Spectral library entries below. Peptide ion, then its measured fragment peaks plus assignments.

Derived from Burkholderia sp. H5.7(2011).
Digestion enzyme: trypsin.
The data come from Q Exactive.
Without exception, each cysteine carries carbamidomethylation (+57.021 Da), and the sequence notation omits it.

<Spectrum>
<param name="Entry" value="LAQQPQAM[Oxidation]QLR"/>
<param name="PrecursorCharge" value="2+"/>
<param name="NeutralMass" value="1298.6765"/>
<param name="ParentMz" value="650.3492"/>
<mz_array>859.45 795.45 101.07 313.19 430.23 257.12 987.51 185.13 146.09 549.28 240.10 157.13 330.21 200.10 239.11 175.12 923.50 634.33 441.25 328.16 540.77 131.08 129.10 762.40 563.29 426.25 485.25 641.32 303.22 597.31 226.12 129.07 988.50 825.45 570.34 970.48 811.43 110.07 147.11 573.64 906.48 337.15 159.08 1115.56 311.14 416.26 155.08 209.09 145.10 212.10 621.77 183.08 288.20 173.09 517.28 573.97 842.43 1034.54 1100.55 130.09 185.09 724.41 1051.55 136.08</mz_array>
<intensity_array>100 68 34 22 20 18 15 13 13 13 13 12 12 11 11 11 10 8 8 7 7 7 7 7 7 7 7 7 6 5 5 5 5 4 4 4 4 4 4 4 4 4 4 4 4 4 3 3 3 3 3 3 3 3 3 3 3 3 3 3 3 3 3 3</intensity_array>
<ann>"y7" "y7-CH4SO" "imm Q" "b3" "y7++" "" "y8" "b2" "" "" "" "a2" "" "" "" "y1" "y8-CH4SO" "y5" "b4" "internal AQQ" "" "" "" "y6" "y4" "" "" "" "" "" "" "" "" "" "y5-CH4SO" "y8-NH3" "" "" "" "" "" "" "" "y9" "" "y3" "" "" "" "" "" "" "y2" "" "" "" "y7-NH3" "" "" "" "" "" "" ""</ann>
</Spectrum>
ID confidence: secure, 99%